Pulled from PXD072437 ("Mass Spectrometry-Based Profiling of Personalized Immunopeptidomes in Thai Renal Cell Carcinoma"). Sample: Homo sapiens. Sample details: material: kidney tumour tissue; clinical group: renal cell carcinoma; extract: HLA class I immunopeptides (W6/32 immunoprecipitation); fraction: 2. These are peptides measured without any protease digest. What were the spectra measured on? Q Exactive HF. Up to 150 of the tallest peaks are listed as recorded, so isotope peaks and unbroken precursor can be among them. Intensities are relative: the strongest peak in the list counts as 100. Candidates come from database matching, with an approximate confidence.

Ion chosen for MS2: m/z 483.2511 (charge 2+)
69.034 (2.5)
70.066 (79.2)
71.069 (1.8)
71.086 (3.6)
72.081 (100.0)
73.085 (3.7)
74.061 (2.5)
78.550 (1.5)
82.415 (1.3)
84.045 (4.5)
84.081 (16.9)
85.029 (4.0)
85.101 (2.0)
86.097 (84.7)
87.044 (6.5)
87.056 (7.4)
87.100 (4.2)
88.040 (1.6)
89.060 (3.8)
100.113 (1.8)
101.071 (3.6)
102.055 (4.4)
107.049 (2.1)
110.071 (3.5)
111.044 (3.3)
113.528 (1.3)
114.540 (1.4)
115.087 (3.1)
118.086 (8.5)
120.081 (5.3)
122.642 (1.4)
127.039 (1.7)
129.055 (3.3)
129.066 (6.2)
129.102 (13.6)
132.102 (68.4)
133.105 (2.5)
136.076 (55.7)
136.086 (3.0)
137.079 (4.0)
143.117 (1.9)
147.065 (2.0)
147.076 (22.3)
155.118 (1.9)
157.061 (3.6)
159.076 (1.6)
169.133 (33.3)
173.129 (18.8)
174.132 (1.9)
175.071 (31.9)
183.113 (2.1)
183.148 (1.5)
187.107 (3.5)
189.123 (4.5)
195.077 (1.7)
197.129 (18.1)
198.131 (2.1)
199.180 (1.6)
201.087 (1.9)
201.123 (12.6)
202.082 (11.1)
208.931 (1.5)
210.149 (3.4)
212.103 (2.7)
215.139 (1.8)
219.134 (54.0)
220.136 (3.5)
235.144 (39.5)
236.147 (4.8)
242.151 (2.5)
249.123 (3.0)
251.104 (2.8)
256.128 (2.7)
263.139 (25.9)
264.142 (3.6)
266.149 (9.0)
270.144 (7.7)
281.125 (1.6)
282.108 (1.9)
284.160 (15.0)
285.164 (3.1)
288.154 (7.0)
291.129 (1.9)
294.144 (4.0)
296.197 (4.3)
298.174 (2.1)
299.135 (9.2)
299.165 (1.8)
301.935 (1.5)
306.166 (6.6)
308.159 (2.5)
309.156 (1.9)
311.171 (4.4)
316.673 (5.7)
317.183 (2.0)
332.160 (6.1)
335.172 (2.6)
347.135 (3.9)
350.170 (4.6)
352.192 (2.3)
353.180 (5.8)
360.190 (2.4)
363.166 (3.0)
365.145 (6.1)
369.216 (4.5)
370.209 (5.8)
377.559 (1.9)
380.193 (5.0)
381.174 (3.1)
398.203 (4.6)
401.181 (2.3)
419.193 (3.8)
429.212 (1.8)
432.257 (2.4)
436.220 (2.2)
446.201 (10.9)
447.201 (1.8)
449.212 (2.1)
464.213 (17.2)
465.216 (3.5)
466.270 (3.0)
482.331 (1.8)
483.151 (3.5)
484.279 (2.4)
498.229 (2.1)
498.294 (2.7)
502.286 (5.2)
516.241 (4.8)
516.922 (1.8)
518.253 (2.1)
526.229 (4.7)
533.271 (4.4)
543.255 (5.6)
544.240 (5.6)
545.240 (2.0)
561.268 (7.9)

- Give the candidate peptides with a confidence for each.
  VYSNPVSSL
Assignment confidence: high, 99%

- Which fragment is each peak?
  72.081: V immonium, 86.097: L/I immonium, 70.066: P immonium, 132.102: y1+, 136.076: Y immonium, 219.134: y2+, 235.144: a2+, 169.133: int PV-CO, 175.071: int SS, 263.139: b2+, 147.076: int SS-CO, 197.129: int PV, 464.213: b4+, 284.160: int PVS, 201.123: y2-H2O+, 202.082: int SN, 446.201: b4-H2O+, 299.135: int SNP, 266.149: int PVS-H2O, 561.268: b5+, 87.056: N immonium, 288.154: y3-H2O+, 306.166: y3+, 365.145: int YSN, 332.160: b3-H2O+, 543.255: b5-H2O+, 544.240: b5-NH3+, 502.286: y5+, 236.147: a2+ iso1, 350.170: b3+, 398.203: int SNPV, 311.171: int NPV, 533.271: a5+, 87.100: L/I immonium iso1, 137.079: Y immonium iso1, 347.135: int YSN-H2O, 73.085: V immonium iso1, 264.142: b2+ iso1, 157.061: int SS-H2O, 220.136: y2+ iso1, 187.107: int VS, 465.216: b4+ iso1, 285.164: int PVS iso1, 251.104: int YS, 212.103: int NP, 133.105: y1+ iso1, 436.220: a4+, 198.131: int PV iso1, 545.240: b5-NH3+ iso1, 447.201: b4-H2O+ iso1, 71.069: P immonium iso1, 281.125: int SNP-H2O

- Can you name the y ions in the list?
  y1, y2, y3 and y5.

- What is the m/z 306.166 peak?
  The signal at m/z 306.166 corresponds to y3+, namely the last 3 residues (SSL), charge 1+.

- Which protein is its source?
  Myocyte-specific enhancer factor 2C (MEF2C, Q06413), residues 156 to 164.

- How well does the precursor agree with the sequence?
  The error is +1.1 ppm, given a calculated m/z of 483.2506.